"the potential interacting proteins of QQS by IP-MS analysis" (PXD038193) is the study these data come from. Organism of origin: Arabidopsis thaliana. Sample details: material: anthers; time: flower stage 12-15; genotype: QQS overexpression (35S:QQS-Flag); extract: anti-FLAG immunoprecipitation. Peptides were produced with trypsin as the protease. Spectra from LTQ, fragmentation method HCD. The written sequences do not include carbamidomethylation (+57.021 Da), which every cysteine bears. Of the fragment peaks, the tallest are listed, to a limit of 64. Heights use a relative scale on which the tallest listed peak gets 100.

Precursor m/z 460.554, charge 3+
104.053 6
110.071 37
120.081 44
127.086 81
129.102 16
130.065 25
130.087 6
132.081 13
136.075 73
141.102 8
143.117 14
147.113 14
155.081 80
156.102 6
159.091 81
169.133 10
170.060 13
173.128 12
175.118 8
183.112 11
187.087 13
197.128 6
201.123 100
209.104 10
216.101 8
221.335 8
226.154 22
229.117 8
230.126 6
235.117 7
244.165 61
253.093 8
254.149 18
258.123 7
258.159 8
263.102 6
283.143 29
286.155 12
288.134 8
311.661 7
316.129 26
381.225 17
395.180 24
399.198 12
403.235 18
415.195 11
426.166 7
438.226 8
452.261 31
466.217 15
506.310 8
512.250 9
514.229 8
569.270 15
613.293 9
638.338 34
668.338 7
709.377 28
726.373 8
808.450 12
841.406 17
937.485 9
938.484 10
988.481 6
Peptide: DIYFDLVDHDK, probability 0.99
Modified residues: none | Elemental formula: C63H90N14O21 | Share of listed intensity explained: 29% | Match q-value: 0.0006 | Observed mass: 1378.640 Da
Interpreted peaks: 147.113 y1 | 399.198 y3 | 514.229 y4 | 613.293 y5 | 726.373 y6 | 841.406 y7 | 988.481 y8 | 229.117 b2 | 129.102 y1-H2O | 130.087 y1-NH3 | 201.123 a2 | 426.166 int(YFD) | 110.071 imm H | 120.081 imm F | 136.075 imm Y
Apparently also in the isolation window: GPVWEVAWAHPK, 3+, precursor 459.58. Ions: 155.081 b2 | 244.165 y2 | 254.149 b3 | 381.225 y3 | 452.261 y4 | 569.270 b5 | 638.338 y5 | 668.338 b6 | 709.377 y6 | 808.450 y7 | 937.485 y8